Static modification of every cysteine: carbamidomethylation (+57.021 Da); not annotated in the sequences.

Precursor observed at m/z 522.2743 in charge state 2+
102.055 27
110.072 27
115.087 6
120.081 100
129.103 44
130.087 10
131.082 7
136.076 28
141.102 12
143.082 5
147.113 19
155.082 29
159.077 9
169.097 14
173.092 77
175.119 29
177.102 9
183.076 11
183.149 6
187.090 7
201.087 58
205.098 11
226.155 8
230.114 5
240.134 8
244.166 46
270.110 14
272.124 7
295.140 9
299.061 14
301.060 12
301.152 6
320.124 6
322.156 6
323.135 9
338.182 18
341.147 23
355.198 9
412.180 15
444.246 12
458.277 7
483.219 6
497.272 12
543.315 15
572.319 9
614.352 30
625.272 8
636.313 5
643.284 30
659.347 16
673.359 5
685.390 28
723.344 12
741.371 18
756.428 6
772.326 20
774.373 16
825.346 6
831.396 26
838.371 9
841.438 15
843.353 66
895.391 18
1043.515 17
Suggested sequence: EASAAAVAQ[Deamidated]PK [0.98]
Modifications: deamidation on Q9
Formula: C44H74N12O17
Calculated mass: 1042.5295 Da
Mass error: +4.4 ppm
Intensity explained: 40%
Backbone bonds with an ion: 8 of 10
Neutral mass: 1042.534 Da
Annotated peaks: {"a1": 102.055, "y1-H2O": 129.103, "y1-NH3": 130.087, "y1": 147.113, "a2": 173.092, "b2-H2O": 183.076, "b2": 201.087, "y2-H2O": 226.155, "int. ASA": 230.114, "y2": 244.166, "b3-H2O": 270.110, "int. ASAA": 301.152, "b4-H2O": 341.147, "y3-H2O": 355.198, "b5-H2O": 412.180, "y4": 444.246, "b6-H2O": 483.219, "y5": 543.315, "y6": 614.352, "y7": 685.390, "y8": 756.428}

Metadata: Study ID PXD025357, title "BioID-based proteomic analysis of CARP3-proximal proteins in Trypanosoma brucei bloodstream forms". The origin of the sample is Trypanosoma brucei. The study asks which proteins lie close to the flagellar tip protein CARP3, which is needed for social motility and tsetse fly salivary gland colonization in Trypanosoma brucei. The protease used was trypsin. Spectra were acquired on Q Exactive. Processing: isotope clusters collapsed and converted to charge 1; other peaks left as measured.